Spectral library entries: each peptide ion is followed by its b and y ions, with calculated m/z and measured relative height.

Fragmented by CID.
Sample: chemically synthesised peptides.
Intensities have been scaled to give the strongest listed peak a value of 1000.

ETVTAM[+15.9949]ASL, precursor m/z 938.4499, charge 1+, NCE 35
290.171 44 (y3), 431.214 67 (b4), 437.206 511 (y4), 502.251 400 (b5), 508.244 333 (y5), 609.291 867 (y6), 649.286 355 (b6), 708.360 378 (y7), 720.323 1000 (b7), 807.355 933 (b8)

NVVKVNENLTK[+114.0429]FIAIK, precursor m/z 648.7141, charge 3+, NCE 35
214.119 94 (b2), 221.145 531 (b4^2), 260.197 78 (y2), 313.187 94 (b3), 331.234 141 (y3), 417.266 62 (y6^2), 441.282 31 (b4), 444.318 94 (y4), 449.243 47 (b8^2), 467.790 187 (y7^2)
505.785 78 (b9^2), 524.332 141 (y8^2), 540.350 125 (b5), 556.309 78 (b10^2), 581.353 125 (y9^2), 591.386 359 (y5), 654.393 31 (b6), 677.378 62 (b11^2), 702.896 78 (y11^2), 750.912 94 (b12^2)
752.430 172 (y12^2), 783.436 109 (b7), 807.454 125 (b13^2), 816.478 328 (y13^2), 833.524 234 (y6), 842.973 172 (b14^2), 866.012 1000 (y14^2), 897.479 141 (b8), 899.515 234 (b15^2), 915.546 62 (y15^2)
934.572 328 (y7), 1010.563 78 (b9), 1047.656 62 (y8), 1111.611 47 (b10), 1161.699 16 (y9)

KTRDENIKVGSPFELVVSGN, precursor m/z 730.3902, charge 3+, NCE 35
277.114 70 (y3), 376.183 60 (y4), 429.227 20 (b7^2), 475.251 40 (y5), 493.275 40 (b8^2), 501.278 20 (b4), 542.809 30 (b9^2), 571.320 30 (b10^2), 588.335 30 (y6), 614.836 70 (b11^2)
630.321 20 (b5), 663.362 30 (b12^2), 666.862 20 (y13^2), 717.378 10 (y7), 723.404 10 (y14^2), 801.418 150 (b14^2), 844.946 40 (y16^2), 857.960 400 (b15^2), 864.446 20 (y8), 907.494 850 (b16^2)
957.028 1000 (b17^2), 961.499 30 (y9), 980.510 20 (y18^2), 985.543 20 (b8), 1000.544 220 (b18^2), 1029.055 360 (b19^2), 1031.034 40 (y19^2)

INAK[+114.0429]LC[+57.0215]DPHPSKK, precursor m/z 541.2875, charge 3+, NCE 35
228.134 80 (b2), 298.679 20 (y5^2), 299.171 30 (b3), 347.206 1000 (y6^2), 404.719 10 (y7^2), 459.293 330 (y4), 465.229 50 (b7^2), 484.735 70 (y8^2), 513.755 20 (b8^2), 582.285 30 (b9^2)
596.352 10 (y5), 630.811 20 (b10^2), 654.393 50 (b5), 662.346 160 (y10^2), 674.327 10 (b11^2), 693.404 150 (y6), 697.864 390 (y11^2), 738.375 140 (b12^2), 754.886 190 (y12^2), 808.431 10 (y7)
814.424 10 (b6), 929.451 440 (b7)

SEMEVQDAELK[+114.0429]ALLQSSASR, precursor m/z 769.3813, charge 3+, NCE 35
217.082 20 (b2), 262.151 50 (y2), 333.188 70 (y3), 348.122 40 (b3), 374.701 50 (y7^2), 420.220 210 (y4), 431.243 30 (y8^2), 466.762 20 (y9^2), 477.165 140 (b4), 507.252 390 (y5)
576.233 140 (b5), 587.831 110 (y10^2), 635.311 510 (y6), 644.373 80 (y11^2), 687.814 50 (b11^2), 704.292 170 (b6), 708.894 60 (y12^2), 723.332 190 (b12^2), 744.412 280 (y13^2), 748.395 560 (y7)
779.875 100 (b13^2), 801.926 190 (y14^2), 819.319 40 (b7), 836.417 220 (b14^2), 861.479 180 (y8), 865.955 550 (y15^2), 890.356 90 (b8), 900.446 190 (b15^2), 915.489 630 (y16^2), 932.516 130 (y9)
943.962 160 (b16^2), 980.011 490 (y17^2), 987.478 100 (b17^2), 1019.399 80 (b9), 1022.996 80 (b18^2), 1045.531 1000 (y18^2), 1066.512 20 (b19^2), 1132.483 80 (b10), 1374.621 30 (b11), 1445.658 20 (b12)
1558.742 20 (b13)

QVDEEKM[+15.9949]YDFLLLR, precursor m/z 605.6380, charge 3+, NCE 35
175.119 59 (y1), 201.147 20 (y3^2), 228.134 59 (b2), 257.689 59 (y4^2), 288.203 274 (y2), 331.223 98 (y5^2), 388.737 59 (y6^2), 401.287 921 (y3), 438.692 39 (b7^2), 470.269 98 (y7^2)
472.204 59 (b4), 514.371 706 (y4), 520.224 137 (b8^2), 543.786 216 (y8^2), 577.737 353 (b9^2), 601.246 20 (b5), 607.834 39 (y9^2), 651.271 78 (b10^2), 661.440 843 (y5), 672.355 353 (y10^2)
707.813 78 (b11^2), 729.341 59 (b6), 736.876 98 (y11^2), 764.355 196 (b12^2), 776.466 373 (y6), 794.390 1000 (y12^2), 820.897 59 (b13^2), 843.924 39 (y13^2), 939.530 274 (y7), 1086.565 20 (y8)

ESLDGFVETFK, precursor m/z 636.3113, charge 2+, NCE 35
217.082 10 (b2), 294.181 170 (y2), 312.174 160 (y5^2), 330.166 20 (b3), 395.229 320 (y3), 445.193 80 (b4), 471.732 10 (y8^2), 502.214 40 (b5), 524.271 870 (y4), 528.274 120 (y9^2)
571.790 30 (y10^2), 623.340 1000 (y5), 649.283 20 (b6), 748.351 50 (b7), 770.408 260 (y6), 827.430 730 (y7), 877.394 30 (b8), 942.457 620 (y8), 978.441 10 (b9), 1055.541 120 (y9)
1125.510 20 (b10), 1142.573 10 (y10)

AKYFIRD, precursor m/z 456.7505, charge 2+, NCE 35
200.139 230 (b2), 290.146 40 (y2), 363.203 90 (b3), 390.232 150 (b6^2), 403.230 60 (y3), 421.232 110 (y6^2), 510.271 20 (b4), 550.298 270 (y4), 623.355 20 (b5), 713.362 1000 (y5)

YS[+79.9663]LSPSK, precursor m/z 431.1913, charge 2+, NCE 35
147.113 50 (y1), 234.145 40 (y2), 331.198 420 (y3), 418.230 240 (y4), 444.153 10 (b3), 531.185 350 (b4), 628.238 1000 (b5), 698.312 130 (y6), 715.270 20 (b6)

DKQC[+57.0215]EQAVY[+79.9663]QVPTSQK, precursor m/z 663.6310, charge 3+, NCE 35
280.656 20 (y5^2), 362.203 20 (y3), 372.188 60 (b3), 394.219 10 (y7^2), 430.682 30 (b7^2), 463.251 30 (y4), 480.216 110 (b8^2), 515.734 80 (y8^2), 532.218 20 (b4), 560.304 1000 (y5)
565.268 180 (y9^2), 600.787 60 (y10^2), 601.731 200 (b9^2), 715.294 630 (b11^2), 729.337 10 (y12^2), 763.821 10 (b12^2), 787.431 110 (y7), 789.320 70 (b6), 814.345 20 (b13^2), 860.357 110 (b7)
873.382 30 (y14^2), 921.890 30 (b15^2), 959.425 190 (b8), 1030.460 150 (y8), 1202.455 20 (b9), 1330.513 20 (b10), 1429.582 10 (b11)